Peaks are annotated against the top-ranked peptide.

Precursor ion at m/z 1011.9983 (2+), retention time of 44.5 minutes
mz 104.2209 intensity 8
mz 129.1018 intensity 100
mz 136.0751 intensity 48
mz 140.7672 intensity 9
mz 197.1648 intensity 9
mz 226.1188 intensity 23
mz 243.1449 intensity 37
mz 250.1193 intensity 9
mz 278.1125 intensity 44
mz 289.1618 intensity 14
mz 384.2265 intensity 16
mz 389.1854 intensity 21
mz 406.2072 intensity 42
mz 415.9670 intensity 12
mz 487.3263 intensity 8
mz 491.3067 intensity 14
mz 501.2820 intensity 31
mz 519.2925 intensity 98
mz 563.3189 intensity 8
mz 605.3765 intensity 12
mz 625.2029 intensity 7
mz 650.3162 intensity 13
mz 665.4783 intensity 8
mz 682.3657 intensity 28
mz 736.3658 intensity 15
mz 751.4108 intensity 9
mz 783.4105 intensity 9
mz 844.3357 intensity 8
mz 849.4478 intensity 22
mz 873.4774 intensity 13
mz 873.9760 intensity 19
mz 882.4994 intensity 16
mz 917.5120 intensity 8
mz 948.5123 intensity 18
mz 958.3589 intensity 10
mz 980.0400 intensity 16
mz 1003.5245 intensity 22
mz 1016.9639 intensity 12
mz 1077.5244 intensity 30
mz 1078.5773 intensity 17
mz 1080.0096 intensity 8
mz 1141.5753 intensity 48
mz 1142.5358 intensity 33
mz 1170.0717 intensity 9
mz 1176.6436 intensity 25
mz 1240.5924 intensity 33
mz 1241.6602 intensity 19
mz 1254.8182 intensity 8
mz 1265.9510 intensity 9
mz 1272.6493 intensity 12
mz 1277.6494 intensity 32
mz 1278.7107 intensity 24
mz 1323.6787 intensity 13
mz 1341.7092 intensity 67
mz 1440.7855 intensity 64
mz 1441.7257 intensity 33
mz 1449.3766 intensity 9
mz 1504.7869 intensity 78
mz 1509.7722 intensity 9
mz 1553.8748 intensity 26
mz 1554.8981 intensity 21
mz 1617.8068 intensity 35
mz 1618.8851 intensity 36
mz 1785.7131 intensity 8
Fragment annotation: 289.16: y3, 1240.59: y11, 1617.81: y14, 278.11: b2, 406.21: b3, 519.29: b4, 682.37: b5, 783.41: b6, 1277.65: y12-CH4SO, 389.19: b3-NH3, 501.28: b4-H2O, 736.37: b12-NH3²⁺, 250.12: a2, 136.08: Imm-Y
Putative peptide: YNKLYTVEYLSNM[+15.9949]VGGR
Match confidence: 0.90
Mods: oxidation on M13
Mass error: -3.0 ppm
Share of listed intensity explained: 30%
Bond coverage: 6 of 16
Source protein: Bleomycin hydrolase (BLMH, Q13867)
Location: 280-296
Species: Homo sapiens
Precursor neutral mass: 2021.982 Da
Residues whose order the peaks leave open: Y1-N2, V7-V14, G15-R17

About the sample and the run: Taxon: Homo sapiens. Protease used: trypsin. Fragmentation by HCD.